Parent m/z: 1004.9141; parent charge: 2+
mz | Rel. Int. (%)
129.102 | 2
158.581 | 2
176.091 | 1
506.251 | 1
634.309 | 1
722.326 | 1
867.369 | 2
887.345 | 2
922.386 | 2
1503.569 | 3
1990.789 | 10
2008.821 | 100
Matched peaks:
m/z 506.251: y4
m/z 722.326: y6
m/z 922.386: y8
m/z 887.345: b7
m/z 1503.569: b13
m/z 2008.821: precursor
Best match: NREEENDAEAESEKTEE
Posterior probability: 90%
Molecular formula: C77H121N23O40 | Error: -0.2 ppm | Intensity explained: 86% | Bond coverage: 4 of 16 | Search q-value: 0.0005 | Source protein: Sec-independent protein translocase protein TatC (tatC, P69424) | Position in protein: 242-258 | Stretches of unproven order: N1-D7, A8-E9, A10-E11, S12-E13, K14-E17

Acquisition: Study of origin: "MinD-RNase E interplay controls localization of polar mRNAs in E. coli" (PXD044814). Sample from Escherichia coli. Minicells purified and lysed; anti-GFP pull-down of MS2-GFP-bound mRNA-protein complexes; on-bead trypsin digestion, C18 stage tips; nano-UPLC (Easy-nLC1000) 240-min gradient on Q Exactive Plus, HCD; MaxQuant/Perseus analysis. Digested with trypsin. The mass spectrometer was Q Exactive Plus. Processing: isotope clusters collapsed and converted to charge 1; other peaks left as measured.